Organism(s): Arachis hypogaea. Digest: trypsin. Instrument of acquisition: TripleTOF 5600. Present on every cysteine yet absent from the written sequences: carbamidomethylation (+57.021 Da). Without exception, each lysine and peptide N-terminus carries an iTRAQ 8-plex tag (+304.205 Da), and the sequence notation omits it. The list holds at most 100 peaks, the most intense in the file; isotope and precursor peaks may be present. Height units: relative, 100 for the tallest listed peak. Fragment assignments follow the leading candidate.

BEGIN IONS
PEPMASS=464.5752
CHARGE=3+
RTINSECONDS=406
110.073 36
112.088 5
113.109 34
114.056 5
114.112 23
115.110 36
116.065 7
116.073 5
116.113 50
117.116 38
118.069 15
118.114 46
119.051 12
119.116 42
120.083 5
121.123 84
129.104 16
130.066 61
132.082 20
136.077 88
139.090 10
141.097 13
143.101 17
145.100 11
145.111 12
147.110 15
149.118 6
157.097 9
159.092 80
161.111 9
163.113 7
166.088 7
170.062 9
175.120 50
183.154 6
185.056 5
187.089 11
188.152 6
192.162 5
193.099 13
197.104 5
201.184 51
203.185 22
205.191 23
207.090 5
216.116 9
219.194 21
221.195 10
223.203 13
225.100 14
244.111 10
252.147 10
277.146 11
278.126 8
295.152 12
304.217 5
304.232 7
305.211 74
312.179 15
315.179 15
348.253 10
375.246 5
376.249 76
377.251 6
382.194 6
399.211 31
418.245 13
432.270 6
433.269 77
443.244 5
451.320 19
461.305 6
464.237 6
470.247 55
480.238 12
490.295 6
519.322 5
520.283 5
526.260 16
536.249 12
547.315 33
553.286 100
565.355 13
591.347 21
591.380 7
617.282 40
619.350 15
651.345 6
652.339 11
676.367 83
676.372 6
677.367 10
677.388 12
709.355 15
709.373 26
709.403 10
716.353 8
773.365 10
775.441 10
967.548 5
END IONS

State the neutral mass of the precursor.
M = (m/z − 1.00728) × 3 = 1390.704 Da.

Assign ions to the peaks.
H immonium at 110.073, R-17 immonium at 112.088, reporter at 113.109, reporter at 114.112, reporter at 115.110, reporter at 116.113, reporter at 117.116, reporter at 118.114, reporter at 119.116, reporter at 121.123, W immonium at 159.092, y1 at 175.120, y2-17 at 295.152, cleaved tag at 305.211, y2 at 312.179, a1 at 348.253, b1 at 376.249, b1 isotope at 377.251, y3 at 399.211, b2 at 433.269, precursor-64^3+ at 443.244, y4 at 470.247, y8^2+ at 480.238, y5-64 at 553.286, a3 at 591.347, y5 at 617.282, b3 at 619.350, b4 at 676.372, y7-64 at 709.373, y6 at 716.353, y7 at 773.365, b5 at 775.441

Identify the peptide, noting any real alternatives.
AGWGVM(+15.99)ASHR
Reliability: 99%